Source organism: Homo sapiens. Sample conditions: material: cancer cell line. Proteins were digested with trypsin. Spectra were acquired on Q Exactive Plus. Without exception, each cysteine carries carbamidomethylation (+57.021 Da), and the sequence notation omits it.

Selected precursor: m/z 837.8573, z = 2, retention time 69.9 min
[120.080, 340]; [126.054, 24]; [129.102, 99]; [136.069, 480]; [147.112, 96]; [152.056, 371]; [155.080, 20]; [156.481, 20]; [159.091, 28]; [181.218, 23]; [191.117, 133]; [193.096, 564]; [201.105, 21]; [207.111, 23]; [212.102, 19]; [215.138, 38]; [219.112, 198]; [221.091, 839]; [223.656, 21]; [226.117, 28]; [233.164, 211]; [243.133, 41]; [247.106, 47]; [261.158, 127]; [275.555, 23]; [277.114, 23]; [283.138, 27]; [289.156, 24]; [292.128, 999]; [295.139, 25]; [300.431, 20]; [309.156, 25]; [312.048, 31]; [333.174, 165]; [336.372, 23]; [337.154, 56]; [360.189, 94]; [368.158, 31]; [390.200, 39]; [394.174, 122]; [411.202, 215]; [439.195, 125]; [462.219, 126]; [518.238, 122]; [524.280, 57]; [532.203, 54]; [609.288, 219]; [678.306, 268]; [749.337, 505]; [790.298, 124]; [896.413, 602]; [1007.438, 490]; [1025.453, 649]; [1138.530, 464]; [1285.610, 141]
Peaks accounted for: y1+ +K (147.112), y3+ +DA (333.174), y4+ +E (462.219), y5+ +F (609.288), b2+ +GY (221.091), b3+ +A (292.128), b4+ +F (439.195), y1-H2O+ (129.102), y6-H3PO4+ (678.306), y7-H3PO4+ (749.337), y8-H3PO4+ (896.413), y9-H3PO4+ (1025.453), y10-H3PO4+ (1138.530), y11-H3PO4+ (1285.610), a2+ (193.096), a4+ (411.202), internal AF-CO (191.117), internal IE-CO (215.138), internal AF (219.112), internal FI-CO (233.164), internal IE (243.133), internal FI (261.158), internal EF (277.114), internal FIE (390.200), imm. F (120.080)
Call: GYAFIEFAS[Phospho]FEDAK
Confidence: very strong, 99%
Molecular formula: C76H104N15O26P; Monoisotopic mass: 1673.7015 Da; Mass error: -0.8 ppm; Share of listed intensity explained: 74%; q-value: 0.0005; Taxon: Homo sapiens